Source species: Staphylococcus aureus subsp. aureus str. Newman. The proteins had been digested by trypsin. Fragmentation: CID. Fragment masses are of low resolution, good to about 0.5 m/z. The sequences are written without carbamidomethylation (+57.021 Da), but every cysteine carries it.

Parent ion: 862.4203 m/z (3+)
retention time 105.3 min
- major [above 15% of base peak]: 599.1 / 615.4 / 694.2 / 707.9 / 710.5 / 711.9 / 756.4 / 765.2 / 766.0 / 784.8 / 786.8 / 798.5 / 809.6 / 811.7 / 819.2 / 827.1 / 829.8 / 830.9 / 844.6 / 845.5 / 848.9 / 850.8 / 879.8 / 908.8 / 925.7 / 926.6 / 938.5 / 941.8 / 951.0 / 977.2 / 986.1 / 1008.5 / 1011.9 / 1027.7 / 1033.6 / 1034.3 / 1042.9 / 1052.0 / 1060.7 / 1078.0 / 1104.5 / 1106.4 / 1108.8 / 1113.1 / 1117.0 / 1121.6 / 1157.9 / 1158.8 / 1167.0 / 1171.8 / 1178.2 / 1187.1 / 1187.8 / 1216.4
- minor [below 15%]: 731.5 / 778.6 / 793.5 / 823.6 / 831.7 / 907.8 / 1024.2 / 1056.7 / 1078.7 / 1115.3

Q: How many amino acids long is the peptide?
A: Residues: 23.

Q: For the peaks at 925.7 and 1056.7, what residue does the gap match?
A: Here the gap is 131.0, a match for methionine (M) with its residue mass of 131.0.

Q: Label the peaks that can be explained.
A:
710.5: y6
925.7: y8
1056.7: y9
986.1: y17^2+
1042.9: y18^2+
1078.0: y19^2+
1121.6: y20^2+
1187.1: y21^2+
615.4: b6
707.9: b13^2+
765.2: b14^2+
938.5: b17^2+
1060.7: b19^2+
1117.0: b20^2+
1167.0: b21^2+
1216.4: b22^2+
793.5: y13^2+ or y7-18

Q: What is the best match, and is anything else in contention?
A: VLMSALANAEHNYDMNTDELVVK[Label:13C(6)15N(2)]
ID confidence: 0.99

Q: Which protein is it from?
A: Large ribosomal subunit protein uL22 (rplV, A6QJ87), residues 50 to 72.